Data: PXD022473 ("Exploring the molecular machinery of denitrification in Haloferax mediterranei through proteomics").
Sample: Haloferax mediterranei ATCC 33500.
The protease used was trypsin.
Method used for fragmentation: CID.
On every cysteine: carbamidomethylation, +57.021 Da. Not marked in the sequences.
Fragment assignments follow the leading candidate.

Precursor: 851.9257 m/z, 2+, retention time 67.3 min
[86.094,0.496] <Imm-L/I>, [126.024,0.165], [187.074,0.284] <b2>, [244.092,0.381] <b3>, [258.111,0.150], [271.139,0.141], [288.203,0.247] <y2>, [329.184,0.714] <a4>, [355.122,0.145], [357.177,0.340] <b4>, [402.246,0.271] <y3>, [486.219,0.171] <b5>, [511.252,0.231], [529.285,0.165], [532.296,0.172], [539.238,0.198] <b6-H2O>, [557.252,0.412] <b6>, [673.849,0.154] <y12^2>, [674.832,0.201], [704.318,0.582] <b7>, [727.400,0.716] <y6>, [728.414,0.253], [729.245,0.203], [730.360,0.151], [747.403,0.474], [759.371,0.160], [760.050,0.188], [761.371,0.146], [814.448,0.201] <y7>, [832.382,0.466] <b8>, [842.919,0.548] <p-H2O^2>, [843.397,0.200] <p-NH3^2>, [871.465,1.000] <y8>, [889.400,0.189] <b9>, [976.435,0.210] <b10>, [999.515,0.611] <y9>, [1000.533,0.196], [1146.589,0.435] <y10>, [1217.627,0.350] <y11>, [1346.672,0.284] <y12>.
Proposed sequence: GEGIEAFQGSPVENLR
Confidence in the match: secure, 99%
Formula: C73H115N21O26
Precursor mass error: +2.7 ppm
Bond coverage: 11 of 15
Protein's organism: Haloferax mediterranei